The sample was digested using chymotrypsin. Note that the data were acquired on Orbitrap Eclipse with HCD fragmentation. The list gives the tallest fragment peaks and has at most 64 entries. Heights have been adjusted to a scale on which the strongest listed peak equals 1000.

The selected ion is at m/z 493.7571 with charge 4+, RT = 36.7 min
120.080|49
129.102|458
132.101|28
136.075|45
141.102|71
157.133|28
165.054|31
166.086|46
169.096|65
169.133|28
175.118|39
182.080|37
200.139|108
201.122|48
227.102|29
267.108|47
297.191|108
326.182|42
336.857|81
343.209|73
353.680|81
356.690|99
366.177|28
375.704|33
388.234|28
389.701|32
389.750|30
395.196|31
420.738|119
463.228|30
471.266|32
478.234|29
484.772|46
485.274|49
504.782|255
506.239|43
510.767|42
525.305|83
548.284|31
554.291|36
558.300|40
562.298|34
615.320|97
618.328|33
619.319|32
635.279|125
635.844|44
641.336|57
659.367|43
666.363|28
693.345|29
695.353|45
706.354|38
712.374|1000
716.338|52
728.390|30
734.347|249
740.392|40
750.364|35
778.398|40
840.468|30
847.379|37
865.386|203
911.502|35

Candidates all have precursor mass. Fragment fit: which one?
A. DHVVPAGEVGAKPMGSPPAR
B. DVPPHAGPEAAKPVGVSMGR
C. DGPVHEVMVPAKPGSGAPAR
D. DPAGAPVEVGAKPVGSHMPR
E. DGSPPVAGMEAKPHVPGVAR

Chosen: C (DGPVHEVMVPAKPGSGAPAR).

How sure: 99%
Ion assignments: 175.118 (y1) | 343.209 (y3) | 471.266 (y5) | 558.300 (y6) | 615.320 (y7) | 712.374 (y8) | 356.690 (y8²⁺) | 840.468 (y9) | 420.738 (y9²⁺) | 911.502 (y10) | 504.782 (y11²⁺) | 336.857 (y11³⁺) | 506.239 (b5) | 635.279 (b6) | 734.347 (b7) | 865.386 (b8) | 326.182 (y3-NH3) | 695.353 (y8-NH3) | 716.338 (b7-H2O) | 847.379 (b8-H2O) | 706.354 (a7) | 141.102 (internal PA-CO) | 169.096 (internal PA) | 200.139 (internal AK) | 267.108 (internal HE) | 297.191 (internal PAK) | 366.177 (internal VHE) | 463.228 (internal PVHE) | 562.298 (internal PVHEV)